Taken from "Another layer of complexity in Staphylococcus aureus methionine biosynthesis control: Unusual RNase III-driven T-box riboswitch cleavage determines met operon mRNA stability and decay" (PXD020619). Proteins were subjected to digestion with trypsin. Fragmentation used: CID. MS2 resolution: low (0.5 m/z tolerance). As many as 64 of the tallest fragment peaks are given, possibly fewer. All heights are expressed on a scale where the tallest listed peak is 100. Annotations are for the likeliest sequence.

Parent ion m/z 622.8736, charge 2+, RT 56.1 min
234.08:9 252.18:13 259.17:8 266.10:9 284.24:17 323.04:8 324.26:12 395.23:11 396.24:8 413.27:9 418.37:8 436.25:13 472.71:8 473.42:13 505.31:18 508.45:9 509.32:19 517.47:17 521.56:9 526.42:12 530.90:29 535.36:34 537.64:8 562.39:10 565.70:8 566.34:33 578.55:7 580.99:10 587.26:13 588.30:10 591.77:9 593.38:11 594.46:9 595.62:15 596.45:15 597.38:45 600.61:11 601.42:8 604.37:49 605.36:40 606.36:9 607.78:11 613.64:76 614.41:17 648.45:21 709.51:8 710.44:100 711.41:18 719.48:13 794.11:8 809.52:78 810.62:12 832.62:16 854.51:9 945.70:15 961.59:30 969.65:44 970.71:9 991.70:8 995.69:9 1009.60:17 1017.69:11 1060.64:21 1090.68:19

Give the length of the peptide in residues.
Length: 11 residues.

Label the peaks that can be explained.
710.44 is y6, 809.52 is y7, 613.64 is precursor-H2O++, 597.38 is y5, 535.36 is b5, 566.34 is y10++, 961.59 is b9, 530.90 is y9++, 1060.64 is y9, 648.45 is b6, 1090.68 is b10, 509.32 is y4-NH3, 711.41 is y6 M+1, 284.24 is y2, 832.62 is b8, 945.70 is y8, 473.42 is y8++, 719.48 is b7, 436.25 is b4, 526.42 is y4, 810.62 is y7 M+1, 395.23 is y3-H2O, 413.27 is y3, 418.37 is b4-H2O, 259.17 is b5-H2O++

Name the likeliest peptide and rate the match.
LADK(+8.01)VIALEEK(+8.01)
Est. probability: 0.99
Runners-up: n/a

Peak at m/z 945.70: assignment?
Peak at m/z 945.70, assigned y8: the last 8 residues (KVIALEEK), charge 1+.

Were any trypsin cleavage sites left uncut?
None.

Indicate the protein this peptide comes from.
Protein translocase subunit SecA 1 (secA1, A6QF62), residues 21 to 31.